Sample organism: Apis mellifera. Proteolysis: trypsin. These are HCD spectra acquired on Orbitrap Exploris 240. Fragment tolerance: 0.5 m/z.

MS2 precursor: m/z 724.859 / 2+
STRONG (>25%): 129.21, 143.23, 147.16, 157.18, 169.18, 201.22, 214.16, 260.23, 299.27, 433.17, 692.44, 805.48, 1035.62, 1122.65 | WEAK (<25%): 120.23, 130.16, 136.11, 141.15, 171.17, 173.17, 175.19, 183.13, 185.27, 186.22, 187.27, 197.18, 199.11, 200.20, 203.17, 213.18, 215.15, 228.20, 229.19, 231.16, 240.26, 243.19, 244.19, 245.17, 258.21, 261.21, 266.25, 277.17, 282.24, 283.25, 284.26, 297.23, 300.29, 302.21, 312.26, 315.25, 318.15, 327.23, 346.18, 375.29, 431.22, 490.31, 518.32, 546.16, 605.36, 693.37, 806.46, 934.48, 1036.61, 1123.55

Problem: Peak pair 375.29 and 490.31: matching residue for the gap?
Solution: The gap is 115.02, which matches aspartate (D), residue mass 115.03.

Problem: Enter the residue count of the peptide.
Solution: The peptide has 14 residues.

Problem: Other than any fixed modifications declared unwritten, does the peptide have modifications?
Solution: No modification to report.

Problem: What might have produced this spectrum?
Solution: VGGLSTELSDDDIK (prob. 0.99)

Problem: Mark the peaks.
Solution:
| m/z | ion |
|---|---|
| 214.16 | b3 |
| 299.27 | a4 |
| 1122.65 | y10 |
| 692.44 | y6 |
| 260.23 | y2 |
| 157.18 | b2 |
| 805.48 | y7 |
| 129.21 | a2 |
| 147.16 | y1 |
| 1035.62 | y9 |
| 934.48 | y8 |
| 1123.55 | y10 isotope |
| 375.29 | y3 |
| 490.31 | y4 |
| 518.32 | y9++ |
| 243.19 | y2-NH3 |
| 806.46 | y7 isotope |
| 327.23 | b4 |
| 1036.61 | y9 isotope |
| 605.36 | y5 |
| 693.37 | y6 isotope |